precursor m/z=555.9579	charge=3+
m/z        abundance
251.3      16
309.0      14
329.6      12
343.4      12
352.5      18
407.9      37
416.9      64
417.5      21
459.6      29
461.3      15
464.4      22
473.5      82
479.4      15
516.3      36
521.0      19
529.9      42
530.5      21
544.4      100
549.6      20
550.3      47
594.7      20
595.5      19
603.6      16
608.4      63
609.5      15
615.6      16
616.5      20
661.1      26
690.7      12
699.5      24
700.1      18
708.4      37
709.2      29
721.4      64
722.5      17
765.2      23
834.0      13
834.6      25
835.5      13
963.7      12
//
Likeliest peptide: HILDHSEILFDQAK, firm, 99%
Modifications: none | Calculated monoisotopic mass: 1664.8522 Da | Mass error: -0.2 ppm | Share of listed intensity explained: 66% | Backbone bonds with an ion: 10 of 13 | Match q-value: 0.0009 | Protein match: Polyketide synthase (SYNPCC7002_A1173, A0ACD6B8F3) | Residues: 2254-2267 | Precursor neutral mass: 1664.852 Da
Annotation:
251.3 b2+
309.0 b5++
352.5 b6++
407.9 b7-H2O++
416.9 b7++
461.3 y4+
464.4 b8-H2O++
473.5 b8++
479.4 b4+
521.0 b9-H2O++
529.9 b9++
550.3 prec-H2O+++
594.7 y10++ or b10-H2O++
603.6 b10++
608.4 y5+
609.5 y5+ iso1
616.5 b5+
661.1 b11++
708.4 y12++
721.4 y6+
722.5 y6+ iso1
765.2 y13++
834.6 y7+
835.5 y7+ iso1
963.7 y8+

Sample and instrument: Species in the dataset: Synechococcus sp. and Picosynechococcus sp. PCC 7002. The sample: strain: PCC 7002; material: cells; medium: A+ medium, 37 °C, continuous light; treatment: biotin-phenol 2.5 mM 30 min then H2O2 10 mM 1 min (APEX2 labelling); extract: streptavidin enrichment of biotinylated proteins, on-bead trypsin digest. Proteins were subjected to digestion with trypsin. The peptides were measured on Q Exactive HF-X. Fragment m/z values are accurate only to about 0.5.